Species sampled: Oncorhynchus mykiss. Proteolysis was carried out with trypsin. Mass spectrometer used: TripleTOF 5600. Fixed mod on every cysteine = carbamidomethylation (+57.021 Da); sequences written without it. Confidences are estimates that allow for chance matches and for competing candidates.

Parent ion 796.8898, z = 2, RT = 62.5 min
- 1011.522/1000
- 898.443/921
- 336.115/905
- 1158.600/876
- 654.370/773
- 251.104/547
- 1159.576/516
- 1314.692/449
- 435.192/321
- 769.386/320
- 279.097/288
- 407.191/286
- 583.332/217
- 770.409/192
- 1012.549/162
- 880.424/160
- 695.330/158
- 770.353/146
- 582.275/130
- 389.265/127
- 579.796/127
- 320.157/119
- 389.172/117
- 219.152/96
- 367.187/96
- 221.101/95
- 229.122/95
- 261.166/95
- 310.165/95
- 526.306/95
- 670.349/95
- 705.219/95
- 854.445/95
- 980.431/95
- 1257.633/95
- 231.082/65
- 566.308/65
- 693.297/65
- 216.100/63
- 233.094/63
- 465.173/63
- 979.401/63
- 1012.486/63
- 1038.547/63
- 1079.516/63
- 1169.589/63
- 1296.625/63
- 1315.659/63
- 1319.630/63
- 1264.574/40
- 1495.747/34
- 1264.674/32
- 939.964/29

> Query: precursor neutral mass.
Computed: 1591.765 Da. Method: (m/z − 1.00728) × 2.

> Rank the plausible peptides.
DYGVFLEDAGHTLR - 99%

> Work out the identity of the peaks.
526.306 [y4] | 583.332 [y5] | 654.370 [y6] | 769.386 [y7] | 898.443 [y8] | 1011.522 [y9] | 1158.600 [y10] | 579.796 [y10²⁺] | 1314.692 [y12] | 279.097 [b2] | 336.115 [b3] | 435.192 [b4] | 695.330 [b6] | 566.308 [y5-NH3] | 880.424 [y8-H2O] | 251.104 [a2] | 407.191 [a4]

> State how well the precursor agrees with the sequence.
The error is +1.2 ppm relative to the theoretical m/z of 796.8888.